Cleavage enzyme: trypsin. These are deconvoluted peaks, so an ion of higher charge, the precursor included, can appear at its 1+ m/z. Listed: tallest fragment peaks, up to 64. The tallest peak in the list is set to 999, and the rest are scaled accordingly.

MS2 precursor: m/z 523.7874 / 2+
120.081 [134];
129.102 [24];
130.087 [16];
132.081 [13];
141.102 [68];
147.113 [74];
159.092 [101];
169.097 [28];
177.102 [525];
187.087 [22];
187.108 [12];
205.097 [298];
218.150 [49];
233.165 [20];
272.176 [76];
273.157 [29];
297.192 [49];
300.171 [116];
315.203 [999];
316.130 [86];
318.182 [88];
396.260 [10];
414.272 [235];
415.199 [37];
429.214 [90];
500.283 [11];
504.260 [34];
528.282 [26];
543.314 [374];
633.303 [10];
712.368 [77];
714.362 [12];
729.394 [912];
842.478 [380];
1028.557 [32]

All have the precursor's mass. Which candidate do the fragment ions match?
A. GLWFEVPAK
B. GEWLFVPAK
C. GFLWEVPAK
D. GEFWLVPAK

Answer: C, GFLWEVPAK. The matched b and y ions number 7 for A, 5 for B, 11 for C and 5 for D.

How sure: secure
Peak annotations: y3 (315.203) | y6 (729.394) | a2 (177.102) | y7 (842.478) | y5 (543.314) | b2 (205.097) | y4 (414.272) | immonium F (120.081) | b3-18 (300.171) | immonium W (159.092) | int(LWE) (429.214) | b3 (318.182) | int(WE) (316.130) | y6-17 (712.368) | y1 (147.113) | int(PA-28) (141.102) | y3-18 (297.192) | y2 (218.150) | int(WEV) (415.199) | b4 (504.260) | int(PA) (169.097) | int(LWEV) (528.282) | y1-18 (129.102) | b2-18 (187.087) | y1-17 (130.087) | b6-18 (714.362) | b5 (633.303) | y4-18 (396.260)